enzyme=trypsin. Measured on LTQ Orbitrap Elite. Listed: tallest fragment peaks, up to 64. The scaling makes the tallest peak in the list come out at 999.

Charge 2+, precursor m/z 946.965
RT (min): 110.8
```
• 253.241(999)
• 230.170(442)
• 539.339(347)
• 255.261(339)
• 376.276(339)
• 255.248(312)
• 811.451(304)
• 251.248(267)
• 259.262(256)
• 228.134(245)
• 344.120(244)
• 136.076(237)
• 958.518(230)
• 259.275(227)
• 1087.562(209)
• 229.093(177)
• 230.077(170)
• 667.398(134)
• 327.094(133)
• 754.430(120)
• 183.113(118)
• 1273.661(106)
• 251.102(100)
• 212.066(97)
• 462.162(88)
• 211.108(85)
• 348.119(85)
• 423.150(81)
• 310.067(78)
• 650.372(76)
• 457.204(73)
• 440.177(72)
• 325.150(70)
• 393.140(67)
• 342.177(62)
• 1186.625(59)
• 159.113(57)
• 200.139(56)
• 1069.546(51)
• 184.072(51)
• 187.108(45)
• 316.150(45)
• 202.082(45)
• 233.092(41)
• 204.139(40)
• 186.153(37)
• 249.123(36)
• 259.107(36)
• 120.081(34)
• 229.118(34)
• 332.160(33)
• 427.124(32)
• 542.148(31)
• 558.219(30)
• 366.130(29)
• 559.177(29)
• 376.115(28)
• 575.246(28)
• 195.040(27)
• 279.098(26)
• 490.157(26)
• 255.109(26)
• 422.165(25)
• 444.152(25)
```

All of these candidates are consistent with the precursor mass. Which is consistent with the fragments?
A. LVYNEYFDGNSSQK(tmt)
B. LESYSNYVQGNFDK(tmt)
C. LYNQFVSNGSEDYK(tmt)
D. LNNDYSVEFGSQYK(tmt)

It's D: LNNDYSVEFGSQYK(tmt). Matched b and y ions per candidate: 1 for A, 1 for B, 2 for C and 12 for D.

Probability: 99%
Fragment matches: whole tag 230.170 | y2 539.339 | y1 376.276 | y5 811.451 | b2 228.134 | internal NND 344.120 | Y immonium 136.076 | y6 958.518 | y7 1087.562 | y3 667.398 | y4 754.430 | y9 1273.661 | b2-NH3 211.108 | internal DYS-H2O 348.119 | y3-NH3 650.372 | b4 457.204 | b4-NH3 440.177 | b3-NH3 325.150 | internal NDY 393.140 | b3 342.177 | y8 1186.625 | a2 200.139 | y7-H2O 1069.546 | internal SVE 316.150 | F immonium 120.081 | internal DYS 366.130